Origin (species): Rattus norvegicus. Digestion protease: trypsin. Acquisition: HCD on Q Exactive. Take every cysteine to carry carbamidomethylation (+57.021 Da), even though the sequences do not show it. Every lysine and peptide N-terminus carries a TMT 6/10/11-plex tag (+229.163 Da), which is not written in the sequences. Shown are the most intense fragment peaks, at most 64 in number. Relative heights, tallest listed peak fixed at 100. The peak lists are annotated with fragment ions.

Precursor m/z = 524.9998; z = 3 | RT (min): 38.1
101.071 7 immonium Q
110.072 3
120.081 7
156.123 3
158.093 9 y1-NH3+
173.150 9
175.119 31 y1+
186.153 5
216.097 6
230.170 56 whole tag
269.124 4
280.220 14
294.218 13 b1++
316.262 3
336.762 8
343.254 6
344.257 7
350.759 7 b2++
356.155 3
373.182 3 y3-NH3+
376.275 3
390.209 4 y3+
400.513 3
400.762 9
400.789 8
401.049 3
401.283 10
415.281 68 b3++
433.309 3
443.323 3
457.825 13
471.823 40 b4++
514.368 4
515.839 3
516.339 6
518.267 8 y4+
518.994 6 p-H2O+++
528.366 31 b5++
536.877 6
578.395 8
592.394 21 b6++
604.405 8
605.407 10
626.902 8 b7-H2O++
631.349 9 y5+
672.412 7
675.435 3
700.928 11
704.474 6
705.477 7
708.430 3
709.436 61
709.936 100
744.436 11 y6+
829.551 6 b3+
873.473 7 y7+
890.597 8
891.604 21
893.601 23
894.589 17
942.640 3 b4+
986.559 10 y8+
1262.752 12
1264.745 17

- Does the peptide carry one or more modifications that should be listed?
  Negative.

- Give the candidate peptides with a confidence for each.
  {"KLEIIQSQR": 0.99}

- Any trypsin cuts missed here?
  1, after K1.